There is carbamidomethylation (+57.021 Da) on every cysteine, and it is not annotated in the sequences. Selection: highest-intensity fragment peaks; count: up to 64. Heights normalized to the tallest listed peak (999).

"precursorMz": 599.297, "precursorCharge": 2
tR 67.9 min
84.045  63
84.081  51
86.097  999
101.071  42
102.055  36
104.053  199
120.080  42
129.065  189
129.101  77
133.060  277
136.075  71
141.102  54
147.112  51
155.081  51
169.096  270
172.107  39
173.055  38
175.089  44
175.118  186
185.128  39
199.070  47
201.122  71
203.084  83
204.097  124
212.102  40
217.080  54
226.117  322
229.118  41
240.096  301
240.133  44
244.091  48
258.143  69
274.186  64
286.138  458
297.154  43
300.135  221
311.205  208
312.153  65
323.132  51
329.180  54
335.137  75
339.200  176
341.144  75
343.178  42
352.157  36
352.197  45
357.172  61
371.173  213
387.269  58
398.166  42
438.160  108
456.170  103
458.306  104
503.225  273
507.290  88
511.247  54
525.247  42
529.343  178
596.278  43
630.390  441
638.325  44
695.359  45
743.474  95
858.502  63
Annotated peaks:
y2 +GG: 133.060
y3 +A: 204.097
y4 +M: 335.137
y6 +PA: 503.225
b2 +GD: 173.055
b3 +L: 286.138
b4 +A: 357.172
b6 +PG: 511.247
a3: 258.143
a4: 329.180
int(APG): 226.117
int(APGA): 297.154
int(PAM): 300.135
int(LAPG): 339.200
int(PAMA): 371.173
int(PGAIPA): 507.290
imm. L/I: 86.097
imm. M: 104.053
Sequences that fit:
- GDLAPGAIPAMAGG (prob. 0.99)
Matched intensity: 48%; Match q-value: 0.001; Species: Nitrospira moscoviensis; Precursor neutral mass: 1196.579 Da

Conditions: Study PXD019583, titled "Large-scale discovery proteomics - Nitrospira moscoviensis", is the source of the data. In terms of species, the sample is from Nitrospira moscoviensis. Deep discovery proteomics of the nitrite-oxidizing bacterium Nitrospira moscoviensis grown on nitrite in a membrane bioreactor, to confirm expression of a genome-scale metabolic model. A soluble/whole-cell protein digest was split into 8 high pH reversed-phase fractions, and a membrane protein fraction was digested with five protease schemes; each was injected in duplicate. Conditions of this sample: run type: fraction series; strain: M-1; genome: NZ_CP011801.1; material: cells; medium: NOB mineral salts medium with nitrite; setting: membrane bioreactor, steady state; extract: soluble protein fraction, high pH reversed-phase fractionated; fraction: high pH fraction 4. Enzyme: trypsin. Instrument of acquisition: Q Exactive.